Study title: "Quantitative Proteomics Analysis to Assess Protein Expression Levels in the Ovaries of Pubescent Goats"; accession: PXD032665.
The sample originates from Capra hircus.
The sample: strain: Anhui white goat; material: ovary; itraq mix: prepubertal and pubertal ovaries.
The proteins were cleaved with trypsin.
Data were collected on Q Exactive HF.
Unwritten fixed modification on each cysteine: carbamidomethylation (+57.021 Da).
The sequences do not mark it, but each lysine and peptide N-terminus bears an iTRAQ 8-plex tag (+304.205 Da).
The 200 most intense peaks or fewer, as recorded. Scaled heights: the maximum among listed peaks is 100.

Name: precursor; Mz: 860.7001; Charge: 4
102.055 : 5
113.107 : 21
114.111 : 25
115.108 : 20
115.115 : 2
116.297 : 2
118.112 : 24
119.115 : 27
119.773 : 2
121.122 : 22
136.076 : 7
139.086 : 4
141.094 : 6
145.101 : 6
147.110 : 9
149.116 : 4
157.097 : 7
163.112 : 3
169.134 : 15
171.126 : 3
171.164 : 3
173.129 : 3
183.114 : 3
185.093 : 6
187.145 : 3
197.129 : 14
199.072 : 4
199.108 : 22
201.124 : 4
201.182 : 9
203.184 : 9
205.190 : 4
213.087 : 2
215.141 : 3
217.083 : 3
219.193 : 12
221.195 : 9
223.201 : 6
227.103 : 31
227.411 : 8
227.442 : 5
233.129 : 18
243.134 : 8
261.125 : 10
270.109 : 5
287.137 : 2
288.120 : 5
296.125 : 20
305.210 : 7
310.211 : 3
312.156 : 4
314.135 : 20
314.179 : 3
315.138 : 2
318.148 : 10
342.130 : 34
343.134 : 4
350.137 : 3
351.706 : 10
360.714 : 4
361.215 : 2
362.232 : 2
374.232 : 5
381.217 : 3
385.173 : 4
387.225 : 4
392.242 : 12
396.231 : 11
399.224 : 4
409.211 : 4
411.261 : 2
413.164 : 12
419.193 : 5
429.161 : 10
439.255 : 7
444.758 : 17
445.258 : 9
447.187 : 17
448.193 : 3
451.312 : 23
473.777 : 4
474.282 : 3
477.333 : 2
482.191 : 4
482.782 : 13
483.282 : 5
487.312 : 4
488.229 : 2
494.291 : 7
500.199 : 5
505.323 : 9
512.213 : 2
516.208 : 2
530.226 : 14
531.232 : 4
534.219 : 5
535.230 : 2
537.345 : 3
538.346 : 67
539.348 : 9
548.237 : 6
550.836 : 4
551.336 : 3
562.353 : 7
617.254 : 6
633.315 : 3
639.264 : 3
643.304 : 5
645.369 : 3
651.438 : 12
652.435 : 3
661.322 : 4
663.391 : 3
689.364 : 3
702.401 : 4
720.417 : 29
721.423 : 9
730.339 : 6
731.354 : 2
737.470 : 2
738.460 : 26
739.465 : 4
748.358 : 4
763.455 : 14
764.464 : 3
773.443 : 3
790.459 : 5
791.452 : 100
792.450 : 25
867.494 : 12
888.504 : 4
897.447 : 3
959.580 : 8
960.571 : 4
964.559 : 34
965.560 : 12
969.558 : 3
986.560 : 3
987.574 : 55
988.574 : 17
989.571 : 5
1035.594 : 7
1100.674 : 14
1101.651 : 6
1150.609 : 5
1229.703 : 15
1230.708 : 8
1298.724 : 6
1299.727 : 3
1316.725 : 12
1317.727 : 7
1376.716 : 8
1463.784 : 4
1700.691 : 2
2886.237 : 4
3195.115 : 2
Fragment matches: 451.312 is y1, 538.346 is y2, 651.438 is y3, 738.460 is y4, 867.494 is y5, 964.559 is y6, 482.782 is y6 2+, 1035.594 is y7, 1150.609 is y8, 1376.716 is y10, 392.242 is b1, 505.323 is b2, 562.353 is b3, 663.391 is b4, 720.417 is b5, 791.452 is b6, 888.504 is b7, 987.574 is b8, 1100.674 is b9, 1229.703 is b10, 1316.725 is b11, 473.777 is y6-H2O 2+, 487.312 is b2-H2O, 702.401 is b5-H2O, 773.443 is b6-H2O, 969.558 is b8-H2O, 1298.724 is b11-H2O, 477.333 is a2, 763.455 is a6, 959.580 is a8, 157.097 is internal-SP-CO, 169.134 is internal-PV-CO, 173.129 is internal-IS-CO, 183.114 is internal-IS-H2O, 185.093 is internal-SP, 197.129 is internal-PV, 199.108 is internal-PE-CO, 201.124 is internal-IS, 227.103 is internal-PE, 243.134 is internal-IE, 270.109 is internal-GET-H2O, 288.120 is internal-GET, 296.125 is internal-ESP-H2O, 310.211 is internal-PVI, 314.135 is internal-ESP, 342.130 is internal-PED, 385.173 is internal-APES, 399.224 is internal-TISP, 413.164 is internal-PEDA, 429.161 is internal-SPED, 439.255 is internal-PVIE, 447.187 is internal-PYGE, 102.055 is immonium E, 136.076 is immonium Y, 305.210 is cleaved tag, 113.107 is reporter, 114.111 is reporter, 115.108 is reporter, 115.115 is reporter, 118.112 is reporter, 119.115 is reporter, 121.122 is reporter, 315.138 is internal-ESP isotope, 343.134 is internal-PED isotope, 448.193 is internal-PYGE isotope, 474.282 is y6-H2O 2+ isotope, 483.282 is y6 2+ isotope, 539.348 is y2 isotope, 721.423 is b5 isotope, 739.465 is y4 isotope, 764.464 is a6 isotope, 792.450 is b6 isotope, 965.560 is y6 isotope, 988.574 is b8 isotope, 989.571 is b8 2nd isotope, 1230.708 is b10 isotope, 1299.727 is b11-H2O isotope, 1317.727 is b11 isotope
Candidate sequences: {"SLGTGAPVIESPYGETISPEDAPESISK": "99%"}
Molecular formula: C137[13C]14H243N35[15N]2O53
Monoisotopic mass: 3438.7867 Da
Mass error: -4.5 ppm
Backbone bonds with an ion: 20 of 27
Source protein: Cleavage stimulation factor subunit 2 (CSTF2, A0A452EY28)
Position in protein: 103-130
Measured neutral mass: 3438.771 Da